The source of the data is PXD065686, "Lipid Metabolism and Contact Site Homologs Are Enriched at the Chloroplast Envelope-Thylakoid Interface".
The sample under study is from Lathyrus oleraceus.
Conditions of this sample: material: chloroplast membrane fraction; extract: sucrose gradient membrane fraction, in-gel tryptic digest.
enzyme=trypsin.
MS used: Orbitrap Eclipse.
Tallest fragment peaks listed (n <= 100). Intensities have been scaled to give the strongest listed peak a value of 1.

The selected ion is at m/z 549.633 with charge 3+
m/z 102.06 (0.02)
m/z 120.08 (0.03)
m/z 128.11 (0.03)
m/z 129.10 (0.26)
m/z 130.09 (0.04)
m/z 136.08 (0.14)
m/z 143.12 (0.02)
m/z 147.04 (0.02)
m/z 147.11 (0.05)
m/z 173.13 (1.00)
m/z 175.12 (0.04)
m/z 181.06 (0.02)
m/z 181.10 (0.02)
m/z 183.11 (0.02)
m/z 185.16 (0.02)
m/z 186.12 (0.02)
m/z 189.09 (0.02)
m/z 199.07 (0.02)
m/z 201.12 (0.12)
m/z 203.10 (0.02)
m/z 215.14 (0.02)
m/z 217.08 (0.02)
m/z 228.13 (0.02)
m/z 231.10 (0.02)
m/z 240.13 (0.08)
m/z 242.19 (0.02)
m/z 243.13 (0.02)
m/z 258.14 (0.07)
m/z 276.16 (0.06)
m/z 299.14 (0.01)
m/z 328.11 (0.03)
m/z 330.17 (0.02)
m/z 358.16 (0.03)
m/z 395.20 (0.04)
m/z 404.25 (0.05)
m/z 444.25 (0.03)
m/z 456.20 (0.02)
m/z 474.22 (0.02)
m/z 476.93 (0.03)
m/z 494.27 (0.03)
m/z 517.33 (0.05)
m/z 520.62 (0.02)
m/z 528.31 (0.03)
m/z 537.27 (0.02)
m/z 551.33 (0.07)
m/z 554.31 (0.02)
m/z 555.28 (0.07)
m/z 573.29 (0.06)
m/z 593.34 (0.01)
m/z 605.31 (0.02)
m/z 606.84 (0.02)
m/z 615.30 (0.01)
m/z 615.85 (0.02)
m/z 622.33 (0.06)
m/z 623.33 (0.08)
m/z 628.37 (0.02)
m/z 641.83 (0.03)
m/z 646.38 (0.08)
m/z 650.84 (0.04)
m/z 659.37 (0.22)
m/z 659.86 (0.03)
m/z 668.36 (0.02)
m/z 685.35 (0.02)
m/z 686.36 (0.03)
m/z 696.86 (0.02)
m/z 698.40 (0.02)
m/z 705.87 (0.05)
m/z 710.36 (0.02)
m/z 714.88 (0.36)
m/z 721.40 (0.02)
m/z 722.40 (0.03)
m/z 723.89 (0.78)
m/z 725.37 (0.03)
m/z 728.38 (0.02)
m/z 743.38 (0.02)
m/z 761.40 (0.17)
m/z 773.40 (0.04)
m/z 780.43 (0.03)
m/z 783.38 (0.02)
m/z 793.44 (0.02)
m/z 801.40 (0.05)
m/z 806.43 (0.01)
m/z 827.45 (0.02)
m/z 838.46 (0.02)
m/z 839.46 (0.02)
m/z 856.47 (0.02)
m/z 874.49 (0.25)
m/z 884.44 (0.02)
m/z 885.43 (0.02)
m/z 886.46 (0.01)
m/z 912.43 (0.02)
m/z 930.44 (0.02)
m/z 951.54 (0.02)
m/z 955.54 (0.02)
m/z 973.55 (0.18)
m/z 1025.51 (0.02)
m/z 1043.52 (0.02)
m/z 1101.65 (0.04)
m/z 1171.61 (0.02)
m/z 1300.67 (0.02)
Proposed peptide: SIESEKVIDELKEK (firm, 99%)
Chemical formula: C71H123N17O27 | Monoisotopic mass: 1645.8774 Da | Bond coverage: 13 of 13 | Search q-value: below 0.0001 | Taxon: Pisum sativum | Observed mass: 1645.877 Da | Order taken from the database: none
Fragment matches: Imm-E at 102.06, y1-H2O at 129.10, y1-NH3 at 130.09, y1 at 147.11, a2 at 173.13, b2-H2O at 183.11, int. ES-CO at 189.09, int. ES-H2O at 199.07, b2 at 201.12, int. IE-CO at 215.14, int. ES at 217.08, int. LK at 242.19, int. IE at 243.13, y2-H2O at 258.14, y2 at 276.16, b3 at 330.17, int. IDE at 358.16, y3 at 404.25, int. SEKV at 444.25, int. ESEK at 474.22, y4 at 517.33, y13^3 at 520.62, y9^2 at 551.33, y10-H2O^2 at 606.84, y10^2 at 615.85, b11^2 at 622.33, y5-H2O at 628.37, y5 at 646.38, y11^2 at 659.37, b12^2 at 686.36, y12-H2O^2 at 714.88, y12^2 at 723.89, y6 at 761.40, b7 at 773.40, y13^2 at 780.43, y7-H2O at 856.47, y7 at 874.49, y8-H2O at 955.54, y8 at 973.55, y9 at 1101.65